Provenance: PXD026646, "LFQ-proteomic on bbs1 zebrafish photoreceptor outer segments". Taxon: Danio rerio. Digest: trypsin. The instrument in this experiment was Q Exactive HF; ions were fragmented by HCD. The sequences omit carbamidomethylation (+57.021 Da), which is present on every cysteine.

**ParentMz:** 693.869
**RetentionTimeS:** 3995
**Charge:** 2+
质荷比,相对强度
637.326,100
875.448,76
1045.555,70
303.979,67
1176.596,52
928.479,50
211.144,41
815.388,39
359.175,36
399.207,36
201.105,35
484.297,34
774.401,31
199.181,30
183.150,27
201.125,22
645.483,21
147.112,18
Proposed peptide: LPMGITAENLAEK
ID confidence: near certain, 99%
Monoisotopic mass: 1385.7225 Da
Backbone bonds with an ion: 7 of 12
Organism: Danio rerio
Residues whose order the peaks leave open: A7-E12
Fragment assignments:
y1 147.112
a2 183.150
b2 211.144
b4 399.207
y12²⁺ 637.326
y7 774.401
y8 875.448
y10 1045.555
y11 1176.596